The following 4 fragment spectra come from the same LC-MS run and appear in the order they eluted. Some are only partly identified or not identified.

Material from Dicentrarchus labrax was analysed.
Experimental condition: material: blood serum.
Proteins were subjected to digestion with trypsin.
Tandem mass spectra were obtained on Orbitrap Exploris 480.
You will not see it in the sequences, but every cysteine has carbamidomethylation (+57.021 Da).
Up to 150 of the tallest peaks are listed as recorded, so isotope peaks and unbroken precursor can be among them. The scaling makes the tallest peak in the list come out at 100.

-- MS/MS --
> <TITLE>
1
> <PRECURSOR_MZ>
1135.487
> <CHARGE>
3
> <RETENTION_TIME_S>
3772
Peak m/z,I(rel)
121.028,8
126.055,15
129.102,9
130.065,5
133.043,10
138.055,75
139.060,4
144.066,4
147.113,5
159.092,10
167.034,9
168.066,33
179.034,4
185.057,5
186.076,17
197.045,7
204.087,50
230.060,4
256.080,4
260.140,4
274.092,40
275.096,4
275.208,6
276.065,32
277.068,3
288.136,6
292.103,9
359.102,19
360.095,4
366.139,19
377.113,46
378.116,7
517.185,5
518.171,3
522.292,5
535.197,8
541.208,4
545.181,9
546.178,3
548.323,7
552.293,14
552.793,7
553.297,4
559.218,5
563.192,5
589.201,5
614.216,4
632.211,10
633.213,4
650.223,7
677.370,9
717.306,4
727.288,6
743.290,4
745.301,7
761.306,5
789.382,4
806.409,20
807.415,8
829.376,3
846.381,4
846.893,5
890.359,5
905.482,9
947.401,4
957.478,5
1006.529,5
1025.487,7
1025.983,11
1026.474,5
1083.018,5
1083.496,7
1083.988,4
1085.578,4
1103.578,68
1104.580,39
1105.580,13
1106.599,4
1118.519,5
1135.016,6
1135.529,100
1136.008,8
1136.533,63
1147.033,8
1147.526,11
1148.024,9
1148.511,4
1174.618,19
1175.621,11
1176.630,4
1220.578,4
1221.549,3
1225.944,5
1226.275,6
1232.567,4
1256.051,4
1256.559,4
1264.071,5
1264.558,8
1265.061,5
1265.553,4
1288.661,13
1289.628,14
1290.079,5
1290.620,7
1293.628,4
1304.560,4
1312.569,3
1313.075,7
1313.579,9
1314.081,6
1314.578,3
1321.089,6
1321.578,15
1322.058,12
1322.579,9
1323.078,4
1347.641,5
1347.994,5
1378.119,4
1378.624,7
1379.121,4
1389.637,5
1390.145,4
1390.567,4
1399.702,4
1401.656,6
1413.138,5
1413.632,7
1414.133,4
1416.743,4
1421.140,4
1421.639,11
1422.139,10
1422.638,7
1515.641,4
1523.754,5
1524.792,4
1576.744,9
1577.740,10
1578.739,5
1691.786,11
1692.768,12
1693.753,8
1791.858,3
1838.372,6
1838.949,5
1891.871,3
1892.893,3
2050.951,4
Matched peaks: 147.113 -> y_1 | 275.208 -> y_2 | 548.323 -> y_4 | 677.370 -> y_5 | 806.409 -> y_6 | 905.482 -> y_7 | 1006.529 -> y_8 | 1103.578 -> y_9 | 552.293 -> y_9++ | 1174.618 -> y_10 | 1288.661 -> y_11 | 1576.744 -> y_13 | 1691.786 -> y_14 | 846.381 -> y_14++ | 1891.871 -> y_16 | 1025.487 -> y_18++ | 1118.519 -> y_20++ | 1147.033 -> y_21++ | 1264.071 -> y_23++ | 1321.578 -> y_24++ | 1378.119 -> y_25++ | 1421.639 -> y_26++ | 276.065 -> b_2 | 377.113 -> b_3 | 563.192 -> b_4 | 650.223 -> b_5 | 129.102 -> y_1-H2O | 789.382 -> y_6-NH3 | 1085.578 -> y_9-H2O | 1399.702 -> y_12-NH3 | 1312.569 -> y_24-H2O++ | 1313.075 -> y_24-NH3++ | 1389.637 -> y_26-CH4SO++ | 1413.138 -> y_26-NH3++ | 359.102 -> b_3-H2O | 545.181 -> b_4-H2O | 632.211 -> b_5-H2O | 745.301 -> b_6-H2O | 133.043 -> a_1 | 535.197 -> a_4 | 260.140 -> internal TW-CO | 288.136 -> internal TW | 518.171 -> internal DCQN | 159.092 -> imm. W | 277.068 -> b_2 isotope | 378.116 -> b_3 isotope | 552.793 -> y_9++ isotope | 553.297 -> y_9++ 2nd isotope | 633.213 -> b_5-H2O isotope | 807.415 -> y_6 isotope | 1025.983 -> y_18++ isotope | 1104.580 -> y_9 isotope | 1105.580 -> y_9 2nd isotope | 1147.526 -> y_21++ isotope | 1148.024 -> y_21++ 2nd isotope | 1175.621 -> y_10 isotope | 1176.630 -> y_10 2nd isotope | 1313.579 -> y_24-NH3++ isotope | 1314.081 -> y_24-NH3++ 2nd isotope | 1314.578 -> y_24-NH3++ 3rd isotope | 1378.624 -> y_25++ isotope | 1379.121 -> y_25++ 2nd isotope | 1390.145 -> y_26-CH4SO++ isotope | 1413.632 -> y_26-NH3++ isotope | 1414.133 -> y_26-NH3++ 2nd isotope | 1422.139 -> y_26++ isotope | 1422.638 -> y_26++ 2nd isotope | 1577.740 -> y_13 isotope | 1578.739 -> y_13 2nd isotope
Likeliest peptide: CDTWSIN[Deamidated]SM[Oxidation]GADGTTVDCQNAPTVEECLKK
Match confidence: fairly high, 90%
Calculated monoisotopic mass: 3403.4313 Da | Intensity explained: 46%

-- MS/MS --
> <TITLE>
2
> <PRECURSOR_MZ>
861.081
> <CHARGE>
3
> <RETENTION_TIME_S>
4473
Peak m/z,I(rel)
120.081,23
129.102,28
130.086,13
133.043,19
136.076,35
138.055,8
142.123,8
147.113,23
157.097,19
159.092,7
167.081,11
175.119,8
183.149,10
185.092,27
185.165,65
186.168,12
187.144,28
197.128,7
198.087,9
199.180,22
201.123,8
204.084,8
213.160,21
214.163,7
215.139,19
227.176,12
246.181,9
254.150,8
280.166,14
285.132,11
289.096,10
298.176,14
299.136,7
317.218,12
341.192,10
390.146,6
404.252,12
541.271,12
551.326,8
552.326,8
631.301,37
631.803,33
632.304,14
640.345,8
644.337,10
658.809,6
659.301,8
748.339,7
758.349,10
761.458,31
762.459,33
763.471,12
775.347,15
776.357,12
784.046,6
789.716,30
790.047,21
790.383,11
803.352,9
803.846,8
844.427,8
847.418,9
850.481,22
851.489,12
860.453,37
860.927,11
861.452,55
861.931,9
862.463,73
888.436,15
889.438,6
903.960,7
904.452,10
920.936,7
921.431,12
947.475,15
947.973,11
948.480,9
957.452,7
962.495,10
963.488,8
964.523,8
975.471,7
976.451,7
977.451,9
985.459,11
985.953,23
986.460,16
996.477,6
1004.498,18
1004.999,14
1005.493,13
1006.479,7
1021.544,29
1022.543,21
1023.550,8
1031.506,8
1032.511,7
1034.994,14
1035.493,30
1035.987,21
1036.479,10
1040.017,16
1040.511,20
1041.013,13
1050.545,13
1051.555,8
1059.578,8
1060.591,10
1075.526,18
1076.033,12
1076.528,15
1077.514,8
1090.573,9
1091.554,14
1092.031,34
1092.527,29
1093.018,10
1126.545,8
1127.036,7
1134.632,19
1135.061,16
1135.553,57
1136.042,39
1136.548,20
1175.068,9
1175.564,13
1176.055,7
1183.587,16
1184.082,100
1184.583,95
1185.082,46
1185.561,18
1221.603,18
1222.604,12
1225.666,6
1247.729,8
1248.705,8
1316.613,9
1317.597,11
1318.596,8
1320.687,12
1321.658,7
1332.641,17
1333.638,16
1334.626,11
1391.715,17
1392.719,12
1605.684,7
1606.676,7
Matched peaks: 147.113 -> y_1 | 246.181 -> y_2 | 317.218 -> y_3 | 962.495 -> y_9 | 1090.573 -> y_10 | 1221.603 -> y_11 | 1320.687 -> y_12 | 1391.715 -> y_13 | 903.960 -> y_17++ | 947.475 -> y_18++ | 1004.498 -> y_19++ | 1040.017 -> y_20++ | 1075.526 -> y_21++ | 215.139 -> b_2 | 775.347 -> b_8 | 129.102 -> y_1-H2O | 130.086 -> y_1-NH3 | 1031.506 -> y_20-NH3++ | 1175.068 -> y_23-H2O++ | 197.128 -> b_2-H2O | 254.150 -> b_3-H2O | 985.459 -> b_20-NH3++ | 187.144 -> a_2 | 289.096 -> internal GCA | 390.146 -> internal TGCA | 120.081 -> imm. F | 133.043 -> imm. C(cam) | 776.357 -> b_8 isotope | 947.973 -> y_18++ isotope | 948.480 -> y_18++ 2nd isotope | 985.953 -> b_20-NH3++ isotope | 986.460 -> b_20-NH3++ 2nd isotope | 1004.999 -> y_19++ isotope | 1005.493 -> y_19++ 2nd isotope | 1040.511 -> y_20++ isotope | 1041.013 -> y_20++ 2nd isotope | 1076.033 -> y_21++ isotope | 1076.528 -> y_21++ 2nd isotope | 1175.564 -> y_23-H2O++ isotope | 1222.604 -> y_11 isotope | 1392.719 -> y_13 isotope
Likeliest peptide: ITGCAANSGMNIAVMKN[Ammonia-loss]GVNMFAVK
Match confidence: very low, 35%
Alternative assignments: ITGCAANSGMNIAVMKNGVN[Ammonia-loss]MFAVK (very low, 35%); something else (very low, 30%)

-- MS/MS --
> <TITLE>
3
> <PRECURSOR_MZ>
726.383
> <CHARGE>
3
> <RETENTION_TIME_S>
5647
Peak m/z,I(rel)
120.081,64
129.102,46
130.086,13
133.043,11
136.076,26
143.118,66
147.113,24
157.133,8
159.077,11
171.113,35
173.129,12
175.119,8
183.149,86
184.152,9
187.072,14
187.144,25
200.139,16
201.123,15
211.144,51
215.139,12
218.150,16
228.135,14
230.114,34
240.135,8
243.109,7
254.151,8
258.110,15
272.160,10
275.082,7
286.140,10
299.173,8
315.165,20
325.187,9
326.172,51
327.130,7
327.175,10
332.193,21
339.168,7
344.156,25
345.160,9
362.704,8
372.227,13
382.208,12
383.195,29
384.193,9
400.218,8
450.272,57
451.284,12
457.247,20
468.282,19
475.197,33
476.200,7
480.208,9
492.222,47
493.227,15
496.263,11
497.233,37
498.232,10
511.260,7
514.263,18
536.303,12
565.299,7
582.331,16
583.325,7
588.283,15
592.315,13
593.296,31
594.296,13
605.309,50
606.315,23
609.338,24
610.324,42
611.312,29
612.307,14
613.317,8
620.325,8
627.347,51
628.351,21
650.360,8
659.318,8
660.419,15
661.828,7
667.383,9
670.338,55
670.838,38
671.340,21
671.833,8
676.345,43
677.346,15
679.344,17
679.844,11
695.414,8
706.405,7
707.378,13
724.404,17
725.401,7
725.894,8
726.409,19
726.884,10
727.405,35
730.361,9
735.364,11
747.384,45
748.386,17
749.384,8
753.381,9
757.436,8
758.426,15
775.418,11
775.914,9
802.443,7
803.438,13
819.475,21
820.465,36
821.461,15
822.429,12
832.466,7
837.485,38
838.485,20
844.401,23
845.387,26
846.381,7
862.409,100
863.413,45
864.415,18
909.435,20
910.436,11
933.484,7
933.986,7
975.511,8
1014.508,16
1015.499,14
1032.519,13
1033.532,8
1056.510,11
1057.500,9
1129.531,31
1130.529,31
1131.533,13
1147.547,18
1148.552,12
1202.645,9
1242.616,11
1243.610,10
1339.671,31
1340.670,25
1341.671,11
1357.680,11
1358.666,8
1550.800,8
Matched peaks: none
Likeliest peptide: unassigned

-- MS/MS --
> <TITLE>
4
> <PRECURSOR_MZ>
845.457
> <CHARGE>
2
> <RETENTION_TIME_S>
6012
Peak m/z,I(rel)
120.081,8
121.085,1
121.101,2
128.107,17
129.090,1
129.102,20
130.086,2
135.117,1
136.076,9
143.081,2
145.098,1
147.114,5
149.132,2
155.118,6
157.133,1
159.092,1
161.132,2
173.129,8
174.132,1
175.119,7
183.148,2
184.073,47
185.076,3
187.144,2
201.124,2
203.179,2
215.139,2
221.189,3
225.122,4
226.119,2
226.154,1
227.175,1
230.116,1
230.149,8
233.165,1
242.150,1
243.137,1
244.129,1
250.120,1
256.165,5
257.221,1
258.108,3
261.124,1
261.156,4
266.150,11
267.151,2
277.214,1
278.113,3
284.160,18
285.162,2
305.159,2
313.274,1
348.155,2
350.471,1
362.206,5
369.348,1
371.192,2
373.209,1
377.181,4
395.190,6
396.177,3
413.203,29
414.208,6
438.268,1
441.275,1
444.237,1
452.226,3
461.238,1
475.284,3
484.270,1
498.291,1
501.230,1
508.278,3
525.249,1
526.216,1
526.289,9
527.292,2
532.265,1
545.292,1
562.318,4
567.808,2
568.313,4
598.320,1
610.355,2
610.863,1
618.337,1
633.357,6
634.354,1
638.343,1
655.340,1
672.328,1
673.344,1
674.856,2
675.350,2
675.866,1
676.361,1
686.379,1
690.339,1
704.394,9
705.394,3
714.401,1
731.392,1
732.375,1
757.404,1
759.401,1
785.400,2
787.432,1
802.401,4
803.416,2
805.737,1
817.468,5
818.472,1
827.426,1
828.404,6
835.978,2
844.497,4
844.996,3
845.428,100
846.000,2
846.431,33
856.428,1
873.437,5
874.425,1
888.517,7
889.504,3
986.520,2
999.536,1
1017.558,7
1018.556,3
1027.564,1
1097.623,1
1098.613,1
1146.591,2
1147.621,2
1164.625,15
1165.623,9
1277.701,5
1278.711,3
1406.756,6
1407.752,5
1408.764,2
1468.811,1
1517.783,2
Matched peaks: 261.156 -> y_2 | 362.206 -> y_3 | 475.284 -> y_4 | 562.318 -> y_5 | 633.357 -> y_6 | 704.394 -> y_7 | 817.468 -> y_8 | 888.517 -> y_9 | 1017.558 -> y_10 | 1164.625 -> y_11 | 1277.701 -> y_12 | 1406.756 -> y_13 | 284.160 -> b_2 | 413.203 -> b_3 | 526.289 -> b_4 | 802.401 -> b_6 | 873.437 -> b_7 | 986.520 -> b_8 | 244.129 -> y_2-NH3 | 545.292 -> y_5-NH3 | 686.379 -> y_7-H2O | 999.536 -> y_10-H2O | 1517.783 -> y_14-NH3 | 759.401 -> y_14-NH3++ | 266.150 -> b_2-H2O | 395.190 -> b_3-H2O | 396.177 -> b_3-NH3 | 508.278 -> b_4-H2O | 655.340 -> b_5-H2O | 128.107 -> a_1 | 256.165 -> a_2 | 498.291 -> a_4 | 143.081 -> internal AA | 173.129 -> internal SI-CO | 187.144 -> internal IT-CO | 201.124 -> internal SI | 215.139 -> internal IT | 230.116 -> internal AAS | 230.149 -> internal TK | 258.108 -> internal QE | 348.155 -> internal FEA | 371.192 -> internal QEI | 373.209 -> internal ASIT | 461.238 -> internal IFEA | 120.081 -> imm. F | 121.085 -> imm. F isotope | 174.132 -> internal SI-CO isotope | 267.151 -> b_2-H2O isotope | 285.162 -> b_2 isotope | 414.208 -> b_3 isotope | 527.292 -> b_4 isotope | 705.394 -> y_7 isotope | 818.472 -> y_8 isotope | 1018.556 -> y_10 isotope | 1165.623 -> y_11 isotope | 1278.711 -> y_12 isotope | 1407.752 -> y_13 isotope | 1408.764 -> y_13 2nd isotope
Likeliest peptide: [Acetyl]-LQEIFEAIAASITKN
Match confidence: medium, 80%
Alternative assignments: something else (very low, 20%)